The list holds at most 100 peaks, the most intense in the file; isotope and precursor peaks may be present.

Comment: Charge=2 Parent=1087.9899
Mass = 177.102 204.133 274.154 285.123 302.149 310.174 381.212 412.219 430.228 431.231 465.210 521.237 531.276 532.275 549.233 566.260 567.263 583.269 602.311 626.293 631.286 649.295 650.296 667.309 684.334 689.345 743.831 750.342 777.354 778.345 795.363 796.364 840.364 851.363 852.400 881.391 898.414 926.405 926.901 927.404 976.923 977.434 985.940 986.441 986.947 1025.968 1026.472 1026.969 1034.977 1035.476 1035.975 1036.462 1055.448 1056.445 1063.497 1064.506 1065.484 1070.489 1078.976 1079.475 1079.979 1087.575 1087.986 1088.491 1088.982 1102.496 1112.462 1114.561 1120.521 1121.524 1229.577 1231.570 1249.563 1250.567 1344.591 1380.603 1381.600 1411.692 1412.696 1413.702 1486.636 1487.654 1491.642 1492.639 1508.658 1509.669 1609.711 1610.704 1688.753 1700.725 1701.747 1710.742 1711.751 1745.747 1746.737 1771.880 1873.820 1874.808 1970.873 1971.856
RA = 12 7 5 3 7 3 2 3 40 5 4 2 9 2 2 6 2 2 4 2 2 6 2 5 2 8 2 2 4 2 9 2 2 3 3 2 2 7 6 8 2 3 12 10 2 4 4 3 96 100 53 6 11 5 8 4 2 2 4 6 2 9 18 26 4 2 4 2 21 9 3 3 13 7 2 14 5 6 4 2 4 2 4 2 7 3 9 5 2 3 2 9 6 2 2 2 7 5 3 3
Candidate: (cam)-FPYTTQMEGPNYSATPEGK (confidence 60%)
Neutral mass: 2173.965 Da
Peak identities:
a1	177.102
y2	204.133
a2	274.154
b2	302.149
y4-18	412.219
y4	430.228
y4 13C	431.231
b3	465.210
y5	531.276
y5 13C	532.275
b4	566.260
b4 13C	567.263
y6	602.311
b5-18	649.295
b5-18 13C	650.296
b5	667.309
y7	689.345
b6-18	777.354
b6-17	778.345
b6	795.363
b6 13C	796.364
y8	852.400
a7	898.414
b7	926.405
y18^2	985.940
y18^2 13C	986.441
y18^2 13C2	986.947
b8	1055.448
b8 13C	1056.445
y10	1063.497
y10 13C	1064.506
precursor-18^2	1078.976
precursor-17^2	1079.475
precursor-17^2 13C	1079.979
precursor^2	1087.986
precursor^2 13C	1088.491
b9	1112.462
y11	1120.521
y11 13C	1121.524
y12	1249.563
y12 13C	1250.567
y13	1380.603
y13 13C	1381.600
b12	1486.636
y14-17	1491.642
y14-17 13C	1492.639
y14	1508.658
y14 13C	1509.669
y15	1609.711
y15 13C	1610.704
y16	1710.742
y16 13C	1711.751
b15	1745.747
b15 13C	1746.737
y17	1873.820
y17 13C	1874.808
y18	1970.873

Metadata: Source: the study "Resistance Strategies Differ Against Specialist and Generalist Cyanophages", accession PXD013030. Conditions of this sample: organism: Synechococcus; treatment: cyanophage infection. Protease for the digest: trypsin. Fragmentation was carried out by HCD, with Q Exactive as the instrument.